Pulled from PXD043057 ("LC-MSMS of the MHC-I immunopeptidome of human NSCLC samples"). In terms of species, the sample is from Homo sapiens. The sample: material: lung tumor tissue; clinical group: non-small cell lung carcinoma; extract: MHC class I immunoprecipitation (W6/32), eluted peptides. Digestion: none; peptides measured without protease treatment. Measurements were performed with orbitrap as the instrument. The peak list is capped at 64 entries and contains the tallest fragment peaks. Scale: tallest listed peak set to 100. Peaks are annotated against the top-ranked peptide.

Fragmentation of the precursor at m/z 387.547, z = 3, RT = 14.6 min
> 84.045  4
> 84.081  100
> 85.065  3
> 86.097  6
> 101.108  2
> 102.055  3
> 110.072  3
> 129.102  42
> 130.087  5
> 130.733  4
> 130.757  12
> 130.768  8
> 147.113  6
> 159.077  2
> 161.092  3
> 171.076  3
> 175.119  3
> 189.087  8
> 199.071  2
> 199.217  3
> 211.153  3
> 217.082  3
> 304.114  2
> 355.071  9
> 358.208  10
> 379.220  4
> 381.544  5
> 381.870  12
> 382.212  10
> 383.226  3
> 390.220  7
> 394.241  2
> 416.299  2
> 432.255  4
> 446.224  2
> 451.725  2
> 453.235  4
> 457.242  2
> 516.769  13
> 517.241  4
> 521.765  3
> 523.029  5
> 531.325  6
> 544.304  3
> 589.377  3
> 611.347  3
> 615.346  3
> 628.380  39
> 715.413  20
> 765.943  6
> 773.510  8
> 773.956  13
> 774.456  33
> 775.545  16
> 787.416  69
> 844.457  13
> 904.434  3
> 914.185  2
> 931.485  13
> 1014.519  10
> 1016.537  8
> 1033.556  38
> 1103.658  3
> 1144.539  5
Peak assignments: {"84.045": "immonium E-H2O", "84.081": "immonium K-NH3", "101.108": "a1+", "102.055": "immonium E", "129.102": "y1-H2O+", "130.087": "y1-NH3+", "147.113": "y1+", "304.114": "int. SES", "358.208": "y6++", "381.544": "prec-H2O+++", "381.870": "prec-NH3+++", "432.255": "y3+", "446.224": "b4+", "457.242": "y8-H2O++", "516.769": "y9++", "531.325": "y4+", "611.347": "y5-NH3+", "628.380": "y5+", "715.413": "y6+", "844.457": "y7+", "931.485": "y8+", "1014.519": "b9+"}
Rank 1: KTSESPVREK
Reliability: 99%
Runners-up: nothing close
Modifications: none; Monoisotopic mass: 1159.6197 Da; Matched intensity: 49%; Bond coverage: 8 of 9; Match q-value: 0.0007; Protein's organism: Homo sapiens; Residues whose order the peaks leave open: R8-E9